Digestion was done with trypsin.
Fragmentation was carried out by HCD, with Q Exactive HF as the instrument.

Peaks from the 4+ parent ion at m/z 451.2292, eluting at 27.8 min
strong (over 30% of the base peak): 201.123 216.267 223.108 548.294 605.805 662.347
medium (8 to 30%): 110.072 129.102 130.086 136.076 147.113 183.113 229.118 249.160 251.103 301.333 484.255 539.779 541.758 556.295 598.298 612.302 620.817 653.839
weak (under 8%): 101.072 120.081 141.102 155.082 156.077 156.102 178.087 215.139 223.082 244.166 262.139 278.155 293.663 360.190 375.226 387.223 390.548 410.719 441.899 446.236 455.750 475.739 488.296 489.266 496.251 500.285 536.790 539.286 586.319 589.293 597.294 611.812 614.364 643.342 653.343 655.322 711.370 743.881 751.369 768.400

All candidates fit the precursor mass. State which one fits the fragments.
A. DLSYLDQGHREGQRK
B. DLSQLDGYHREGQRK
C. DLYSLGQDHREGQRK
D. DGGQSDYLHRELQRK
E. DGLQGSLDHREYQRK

Option A, DLSYLDQGHREGQRK. Matched b and y fragment ions: 12 for A, 7 for B, 8 for C, 1 for D and 1 for E.

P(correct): 0.99
Assignments:
101.072 Imm-Q
110.072 Imm-H
129.102 y1-H2O
130.086 y1-NH3
136.076 Imm-Y
147.113 y1
201.123 a2
223.108 int SY-CO
229.118 b2
251.103 int SY
387.223 y6²⁺
441.899 y11³⁺
455.750 y7²⁺
484.255 y8²⁺
488.296 y4
496.251 y12³⁺
539.286 y9-H2O²⁺
539.779 y9-NH3²⁺
548.294 y9²⁺
597.294 y10-NH3²⁺
605.805 y10²⁺
653.343 y11-H2O²⁺
653.839 y11-NH3²⁺
662.347 y11²⁺
743.881 y12²⁺
Likely co-fragmented peptide: LERTPNGPNIDK (3+), giving y2 262.139, y3 375.226, y4 489.266, b4 500.285, y5 586.319, y6 643.342, b7 768.400